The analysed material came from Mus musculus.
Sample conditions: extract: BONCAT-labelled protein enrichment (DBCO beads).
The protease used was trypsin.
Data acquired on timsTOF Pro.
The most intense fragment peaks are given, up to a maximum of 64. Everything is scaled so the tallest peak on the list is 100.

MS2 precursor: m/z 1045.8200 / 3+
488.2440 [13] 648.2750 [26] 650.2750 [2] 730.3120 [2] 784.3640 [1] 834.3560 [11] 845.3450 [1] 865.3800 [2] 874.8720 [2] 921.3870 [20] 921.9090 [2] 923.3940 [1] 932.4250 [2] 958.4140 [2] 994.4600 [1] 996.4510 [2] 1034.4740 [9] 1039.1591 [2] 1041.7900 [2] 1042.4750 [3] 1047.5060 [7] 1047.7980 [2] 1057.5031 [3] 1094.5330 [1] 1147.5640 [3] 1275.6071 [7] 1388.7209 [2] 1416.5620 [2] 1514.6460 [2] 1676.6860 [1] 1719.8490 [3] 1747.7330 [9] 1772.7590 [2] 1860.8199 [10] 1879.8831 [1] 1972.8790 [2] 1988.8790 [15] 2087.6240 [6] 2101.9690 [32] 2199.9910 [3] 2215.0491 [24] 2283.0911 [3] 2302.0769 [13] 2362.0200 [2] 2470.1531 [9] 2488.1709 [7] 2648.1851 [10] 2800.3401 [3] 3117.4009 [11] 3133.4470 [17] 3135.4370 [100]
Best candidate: DDRQNTDIVDEDPYAIQIISWC(+57.02)PESR
Posterior probability: 99%
Monoisotopic mass: 3134.4251 Da
Mass error: +4.2 ppm
Matched intensity: 81%
Backbone bonds with an ion: 14 of 25
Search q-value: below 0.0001
Source protein: Syntaxin-binding protein 5 (Stxbp5, Q8K400)
Precursor neutral mass: 3134.438 Da
Annotated peaks:
* 488.2440 = y4
* 648.2750 = y5
* 730.3120 = b6
* 834.3560 = y6
* 845.3450 = b7
* 865.3800 = b15-H2O²⁺
* 921.3870 = y7
* 921.9090 = b16-H2O²⁺
* 958.4140 = b8
* 1034.4740 = y8
* 1042.4750 = b18-H2O²⁺
* 1057.5031 = b9
* 1147.5640 = y9
* 1275.6071 = y10
* 1416.5620 = b12
* 1676.6860 = b14
* 1719.8490 = y14
* 1747.7330 = b15
* 1860.8199 = b16
* 1988.8790 = b17
* 2101.9690 = b18
* 2215.0491 = b19
* 2302.0769 = b20
* 2470.1531 = b21-H2O
* 2488.1709 = b21
* 2648.1851 = b22
* 3135.4370 = parent